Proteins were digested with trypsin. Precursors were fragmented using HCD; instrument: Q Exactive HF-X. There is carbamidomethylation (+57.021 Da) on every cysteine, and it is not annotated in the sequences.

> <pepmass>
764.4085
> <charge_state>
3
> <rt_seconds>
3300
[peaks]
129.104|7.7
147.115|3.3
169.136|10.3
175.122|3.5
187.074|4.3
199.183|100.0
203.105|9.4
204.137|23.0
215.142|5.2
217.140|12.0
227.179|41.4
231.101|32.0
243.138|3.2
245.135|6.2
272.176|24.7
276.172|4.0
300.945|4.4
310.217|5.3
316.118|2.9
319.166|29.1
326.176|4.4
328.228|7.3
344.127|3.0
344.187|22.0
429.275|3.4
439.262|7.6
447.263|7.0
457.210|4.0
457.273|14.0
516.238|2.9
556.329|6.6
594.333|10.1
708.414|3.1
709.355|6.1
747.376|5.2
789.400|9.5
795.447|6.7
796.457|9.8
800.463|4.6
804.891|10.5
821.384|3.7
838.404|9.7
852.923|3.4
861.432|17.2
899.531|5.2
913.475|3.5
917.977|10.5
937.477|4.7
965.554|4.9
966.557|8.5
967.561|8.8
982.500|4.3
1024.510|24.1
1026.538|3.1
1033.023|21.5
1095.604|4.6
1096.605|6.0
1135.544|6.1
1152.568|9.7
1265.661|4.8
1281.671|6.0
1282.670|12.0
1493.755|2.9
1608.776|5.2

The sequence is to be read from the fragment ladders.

At charge 3+, a precursor m/z of 764.4085 gives a neutral mass of 2290.204 Da.

The y ions, taken from the C-terminus, build up from water plus a proton (19.018):
y1 147.115: +128.097 = K
y2 204.137: +57.022 = G
y3 319.166: +115.029 = perhaps D
y4 447.263: +128.097 = K
y5 594.333: +147.070 = F
y6 709.355: +115.022 = D
y7 838.404: +129.049 = E
y8 937.477: +99.073 = V
y9 1024.510: +87.033 = S
y10 1152.568: +128.058 = Q
y11 1265.661: +113.093 = L/I
y13 1493.755: +228.094 = a gap that fits D + L/I, or E + V, or M + P, or N + N (order open)
y14 1608.776: +115.021 = D
Taking the last y ion from MH+ leaves 682.43 = a stretch that the mass alone does not identify

Stepping through the b ions from the N-terminus, beginning from a proton (1.007):
b2 227.179: +226.172 = perhaps L/I + L/I
b3 328.228: +101.049 = T
b4 457.273: +129.045 = E

Between the cleavages of b 457.273 and y 1608.776, by the precursor mass: 226.17 = perhaps L/I + L/I

Partial sequence: [226.172]TE[226.17]D[228.094]LQSVEDFK[115.029]GK. L stands for leucine or isoleucine, which have the same mass.

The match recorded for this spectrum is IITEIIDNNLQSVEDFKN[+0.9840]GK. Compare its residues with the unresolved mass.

226.172 = II (calculated 226.168)
226.17 = II (calculated 226.168)
228.094 = NN (calculated 228.086)
115.029 = N[+0.9840] (calculated 115.027)
Peptide mass: 2290.169 Da (calculated).

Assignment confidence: very high
Annotated peaks:
- 199.183: a2
- 227.179: b2
- 231.101: int(TE)
- 319.166: y3
- 1024.510: y9
- 204.137: y2
- 344.187: int(ITE)
- 1033.023: y18++
- 861.432: y15++
- 457.273: b4
- 917.977: y16++
- 804.891: y14++
- 594.333: y5
- 1152.568: y10
- 838.404: y7
- 203.105: int(TE-CO)
- 129.104: y1-H2O
- 439.262: b4-H2O
- 328.228: b3
- 447.263: y4
- 709.355: y6
- 1135.544: y10-NH3
- 310.217: b3-H2O
- 215.142: int(IT)
- 747.376: y13++
- 1608.776: y14
- 1265.661: y11
- 937.477: y8
- 326.176: int(ITE-H2O)
- 982.500: y17++
- 457.210: int(IDNN)
- 821.384: y7-NH3
- 429.275: a4
- 852.923: y15-NH3++
- 147.115: y1
- 243.138: int(EI)
- 344.127: int(DNN)
- 1493.755: y13